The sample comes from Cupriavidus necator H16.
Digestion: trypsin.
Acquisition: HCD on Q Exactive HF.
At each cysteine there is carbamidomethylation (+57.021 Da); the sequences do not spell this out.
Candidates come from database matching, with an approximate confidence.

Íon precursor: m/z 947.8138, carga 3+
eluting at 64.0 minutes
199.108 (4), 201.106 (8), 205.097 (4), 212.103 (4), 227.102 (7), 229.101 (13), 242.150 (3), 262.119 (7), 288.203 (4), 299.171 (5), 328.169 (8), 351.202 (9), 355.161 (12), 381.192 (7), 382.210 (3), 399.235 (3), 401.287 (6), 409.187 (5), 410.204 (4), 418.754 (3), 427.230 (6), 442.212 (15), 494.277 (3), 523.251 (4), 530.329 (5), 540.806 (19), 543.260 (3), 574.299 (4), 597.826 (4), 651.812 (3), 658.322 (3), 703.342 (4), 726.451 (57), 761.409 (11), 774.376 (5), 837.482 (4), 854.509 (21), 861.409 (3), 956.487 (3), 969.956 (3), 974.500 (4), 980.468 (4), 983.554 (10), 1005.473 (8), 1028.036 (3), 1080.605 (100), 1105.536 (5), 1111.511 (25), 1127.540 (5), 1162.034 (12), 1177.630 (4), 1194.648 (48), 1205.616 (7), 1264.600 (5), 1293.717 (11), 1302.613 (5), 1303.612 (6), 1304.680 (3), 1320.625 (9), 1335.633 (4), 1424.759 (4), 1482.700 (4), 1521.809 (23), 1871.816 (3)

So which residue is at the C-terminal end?
Arginine (R).

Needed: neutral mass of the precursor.
Take the m/z, subtract 1.00728, multiply what remains by 3, and you get 2840.420 Da.

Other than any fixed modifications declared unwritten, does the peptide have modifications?
Negative.

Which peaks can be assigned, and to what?
y(2) +LR = 288.203; y(3) +I = 401.287; y(4) +E = 530.329; y(6) +PV = 726.451; y(7) +Q = 854.509; y(8) +E = 983.554; y(9) +P = 1080.605; y(9)++ = 540.806; y(10) +N = 1194.648; y(10)++ = 597.826; y(11) +V = 1293.717; y(12) +M = 1424.759; y(13) +P = 1521.809; y(13)++ = 761.409; b(3) +GQI = 299.171; b(5) +GA = 427.230; b(6) +F = 574.299; b(7) +E = 703.342; b(8) +A = 774.376; b(9) +S = 861.409; b(10) +L = 974.500; b(11) +M = 1105.536; b(13) +NT = 1320.625; y(7)-NH3 = 837.482; y(7)-H2O++ = 418.754; y(10)-NH3 = 1177.630; b(5)-NH3 = 410.204; b(10)-H2O = 956.487; b(13)-H2O = 1302.613; a(5) = 399.235; int(TP) = 199.108; int(PM-CO) = 201.106; int(NP) = 212.103; int(PE) = 227.102; int(PM) = 229.101; int(QI) = 242.150; int(PMV) = 328.169; int(PEQ) = 355.161; int(PMVN) = 442.212; b(13)-H2O isotope = 1303.612

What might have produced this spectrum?
GQIGAFEASLMNTPMVNPEQPVEILR
Assignment confidence: very high, 99%